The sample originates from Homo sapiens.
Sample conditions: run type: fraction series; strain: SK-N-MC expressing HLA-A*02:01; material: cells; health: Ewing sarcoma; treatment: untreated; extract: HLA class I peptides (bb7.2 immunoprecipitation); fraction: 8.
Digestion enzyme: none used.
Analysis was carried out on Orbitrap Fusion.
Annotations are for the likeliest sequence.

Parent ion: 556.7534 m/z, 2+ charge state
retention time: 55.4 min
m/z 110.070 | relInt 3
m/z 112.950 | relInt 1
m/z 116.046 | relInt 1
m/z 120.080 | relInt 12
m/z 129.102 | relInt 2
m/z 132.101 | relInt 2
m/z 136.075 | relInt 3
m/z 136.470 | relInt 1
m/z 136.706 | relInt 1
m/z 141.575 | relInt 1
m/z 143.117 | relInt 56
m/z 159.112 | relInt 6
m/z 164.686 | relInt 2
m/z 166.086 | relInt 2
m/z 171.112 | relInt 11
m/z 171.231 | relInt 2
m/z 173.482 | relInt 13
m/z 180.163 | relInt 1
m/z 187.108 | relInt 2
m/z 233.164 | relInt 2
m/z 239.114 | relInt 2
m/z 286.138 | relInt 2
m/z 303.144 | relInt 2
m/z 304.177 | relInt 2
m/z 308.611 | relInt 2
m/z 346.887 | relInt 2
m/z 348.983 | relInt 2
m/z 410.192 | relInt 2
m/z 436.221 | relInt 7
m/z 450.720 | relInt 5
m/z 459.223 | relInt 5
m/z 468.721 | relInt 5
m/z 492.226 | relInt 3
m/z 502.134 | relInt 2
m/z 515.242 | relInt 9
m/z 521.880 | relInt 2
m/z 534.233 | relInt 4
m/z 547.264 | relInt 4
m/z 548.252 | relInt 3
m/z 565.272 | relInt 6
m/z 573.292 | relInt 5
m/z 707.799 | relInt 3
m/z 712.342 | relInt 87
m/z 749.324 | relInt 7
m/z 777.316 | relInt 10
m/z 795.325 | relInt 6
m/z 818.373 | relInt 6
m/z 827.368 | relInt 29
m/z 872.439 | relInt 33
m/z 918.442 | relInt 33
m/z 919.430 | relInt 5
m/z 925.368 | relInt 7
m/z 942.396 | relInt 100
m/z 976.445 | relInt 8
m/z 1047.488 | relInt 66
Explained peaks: 120.080: imm(F), 143.117: a2, 166.086: y1, 171.112: b2, 286.138: b3, 304.177: internal FR, 534.233: internal DDFR, 547.264: y4-H2O, 548.252: y4-NH3, 565.272: y4, 712.342: y5, 818.373: b7, 827.368: y6, 925.368: y7-NH3, 942.396: y7
Best candidate: AVDDFRNEF, confident
PTMs: none | Chemical formula: C49H69N13O17 | Mass error: -1.1 ppm | Bonds covered: 6 of 8 | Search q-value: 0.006 | Measured neutral mass: 1111.492 Da | Stretches of unproven order: A1-V2, R6-N7